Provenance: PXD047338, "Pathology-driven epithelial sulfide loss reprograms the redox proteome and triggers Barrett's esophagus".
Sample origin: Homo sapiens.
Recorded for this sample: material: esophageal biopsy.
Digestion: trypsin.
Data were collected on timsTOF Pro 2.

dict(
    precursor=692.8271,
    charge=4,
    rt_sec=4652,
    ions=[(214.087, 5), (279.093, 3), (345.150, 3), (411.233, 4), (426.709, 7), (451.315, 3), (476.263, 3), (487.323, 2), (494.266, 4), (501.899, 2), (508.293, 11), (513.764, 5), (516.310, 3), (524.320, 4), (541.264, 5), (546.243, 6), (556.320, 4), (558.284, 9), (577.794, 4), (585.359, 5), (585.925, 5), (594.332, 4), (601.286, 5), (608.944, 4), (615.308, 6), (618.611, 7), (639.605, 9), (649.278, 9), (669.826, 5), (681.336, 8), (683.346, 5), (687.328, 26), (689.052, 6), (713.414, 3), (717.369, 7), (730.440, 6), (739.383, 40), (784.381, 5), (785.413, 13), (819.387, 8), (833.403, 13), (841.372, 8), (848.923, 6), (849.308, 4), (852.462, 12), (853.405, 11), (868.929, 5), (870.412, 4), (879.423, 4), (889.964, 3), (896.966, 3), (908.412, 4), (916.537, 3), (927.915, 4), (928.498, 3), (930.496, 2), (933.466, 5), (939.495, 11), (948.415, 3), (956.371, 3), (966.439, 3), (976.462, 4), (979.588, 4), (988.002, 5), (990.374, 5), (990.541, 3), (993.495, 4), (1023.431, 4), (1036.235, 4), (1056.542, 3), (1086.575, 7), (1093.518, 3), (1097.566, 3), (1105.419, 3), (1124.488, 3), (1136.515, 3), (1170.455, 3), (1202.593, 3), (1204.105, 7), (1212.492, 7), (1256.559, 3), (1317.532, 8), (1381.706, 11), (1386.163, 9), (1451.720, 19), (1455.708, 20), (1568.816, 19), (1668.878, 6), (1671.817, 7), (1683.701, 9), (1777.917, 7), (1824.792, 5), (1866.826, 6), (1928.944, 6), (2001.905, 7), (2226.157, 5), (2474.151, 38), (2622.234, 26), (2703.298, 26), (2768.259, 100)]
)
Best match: FM[Oxidation]EENEGHIVDIHDFSLGSSPHVR (0.90)
Modified residues: oxidation on M2; Mass error: +4.8 ppm; Intensity explained: 36%; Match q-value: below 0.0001; Protein's organism: Homo sapiens; Order not fixed by the main ion series: F1-M2, E3-H8, V10-D11, G18-S20, P21-R24
Ion assignments: 508.29 (y4) | 739.38 (y7) | 852.46 (y8) | 939.50 (y9) | 1086.58 (y10) | 601.29 (y11^2) | 669.83 (y12^2) | 1451.72 (y13) | 833.40 (y15^2) | 889.96 (y16^2) | 2474.15 (y22) | 1317.53 (b11) | 639.61 (b16^3) | 717.37 (y13-H2O^2) | 2768.26 (parent)